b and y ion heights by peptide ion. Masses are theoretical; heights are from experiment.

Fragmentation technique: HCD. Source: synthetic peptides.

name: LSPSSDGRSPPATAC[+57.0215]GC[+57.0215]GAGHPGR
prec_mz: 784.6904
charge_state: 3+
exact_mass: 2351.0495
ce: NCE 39
#m/z	Rel. Int.	annotation
175.119	25	y1
201.123	14	b2
232.140	9	y2
233.630	6	y4²⁺
329.193	100	y3
406.185	7	y8²⁺
466.252	9	y4
514.711	6	y10²⁺
523.274	30	y5
594.311	12	y6
651.332	47	y7
733.325	7	y15²⁺
811.363	21	y8
851.370	6	b17²⁺
868.384	58	y9
883.402	29	y18²⁺
940.916	4	y19²⁺
984.432	8	y20²⁺
1027.948	15	y21²⁺
1028.415	57	y10
1076.474	18	y22²⁺
1099.452	21	y11
1119.990	6	y23²⁺
1200.500	12	y12
1368.590	9	y14
1465.642	9	y15
END

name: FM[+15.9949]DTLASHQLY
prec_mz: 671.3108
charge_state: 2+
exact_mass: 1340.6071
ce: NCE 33
#m/z	Rel. Int.	annotation
182.081	50	y1
295.111	100	b2
295.165	18	y2
410.138	55	b3
423.224	13	y3
460.203	18	b8²⁺
511.186	28	b4
524.232	71	b9²⁺
560.283	47	y4
580.774	7	b10²⁺
597.777	2	y10²⁺
624.270	7	b5
647.315	38	y5
718.352	49	y6
782.339	5	b7
831.436	28	y7
919.398	12	b8
932.484	22	y8
1047.510	56	y9
1160.541	2	b10
1194.546	6	y10
END

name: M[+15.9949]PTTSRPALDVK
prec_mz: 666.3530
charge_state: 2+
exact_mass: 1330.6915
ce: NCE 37
#m/z	Rel. Int.	annotation
147.113	77	y1
245.095	20	b2
246.181	100	y2
346.143	2	b3
361.208	9	y3
474.292	1	y4
493.785	1	y9²⁺
543.766	10	b10²⁺
592.835	15	y11²⁺
642.382	12	y6
690.324	4	b6
798.483	2	y7
885.515	11	y8
971.498	2	b9
986.563	21	y9
1086.525	45	b10
1184.663	18	y11
END

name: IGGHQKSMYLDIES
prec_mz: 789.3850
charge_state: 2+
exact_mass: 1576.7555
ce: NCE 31
#m/z	Rel. Int.	annotation
106.050	1	y1
171.113	1	b2
228.134	1	b3
235.092	7	y2
348.177	2	y3
365.193	8	b4
420.213	1	b8²⁺
463.203	1	y4
493.252	12	b5
501.745	14	b9²⁺
558.287	19	b10²⁺
607.292	8	y10²⁺
615.800	100	b11²⁺
621.347	6	b6
672.342	25	b12²⁺
708.379	3	b7
736.864	9	b13²⁺
739.351	1	y6
839.419	8	b8
1002.483	13	b9
1115.567	12	b10
1213.577	1	y10
1230.594	20	b11
1343.678	5	b12
END

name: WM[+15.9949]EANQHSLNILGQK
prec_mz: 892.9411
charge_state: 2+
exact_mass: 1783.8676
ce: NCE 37
#m/z	Rel. Int.	annotation
147.113	56	y1
275.171	14	y2
332.193	100	y3
334.122	41	b2
445.277	51	y4
463.165	14	b3
505.293	4	y9²⁺
558.361	16	y5
648.245	5	b5
672.404	22	y6
785.488	10	y7
872.520	30	y8
913.362	6	b7
1009.579	23	y9
1113.478	5	b9
1227.521	8	b10
1251.680	10	y11
END

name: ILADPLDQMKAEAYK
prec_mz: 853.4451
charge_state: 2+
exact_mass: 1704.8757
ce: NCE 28
#m/z	Rel. Int.	annotation
147.113	8	y1
227.175	36	b2
298.213	8	b3
310.176	9	y2
381.213	8	y3
413.239	22	b4
510.256	3	y4
542.261	3	y9²⁺
581.293	8	y5
598.803	2	y10²⁺
623.376	2	b6
647.329	100	y11²⁺
663.342	1	b12²⁺
698.861	1	b13²⁺
704.842	24	y12²⁺
709.388	5	y6
738.403	5	b7
740.361	35	y13²⁺
780.392	1	b14²⁺
796.903	18	y14²⁺
840.428	5	y7
866.462	2	b8
968.487	10	y8
997.502	2	b9
1083.514	11	y9
1125.597	1	b10
1196.598	5	y10
1293.651	39	y11
1325.677	3	b12
1396.714	2	b13
1408.678	7	y12
1479.715	12	y13
1559.777	2	b14
END

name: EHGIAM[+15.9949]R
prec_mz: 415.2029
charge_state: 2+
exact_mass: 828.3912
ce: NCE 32
#m/z	Rel. Int.	annotation
175.119	100	y1
267.109	80	b2
350.682	57	y6²⁺
393.191	23	y3
563.297	95	y5
END

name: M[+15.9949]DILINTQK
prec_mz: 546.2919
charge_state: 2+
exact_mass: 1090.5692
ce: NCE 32
#m/z	Rel. Int.	annotation
147.113	28	y1
263.070	58	b2
275.171	7	y2
358.719	6	y6²⁺
376.154	73	b3
376.219	17	y3
489.238	11	b4
490.262	37	y4
603.346	53	y5
716.430	100	y6
829.514	22	y7
944.541	10	y8
END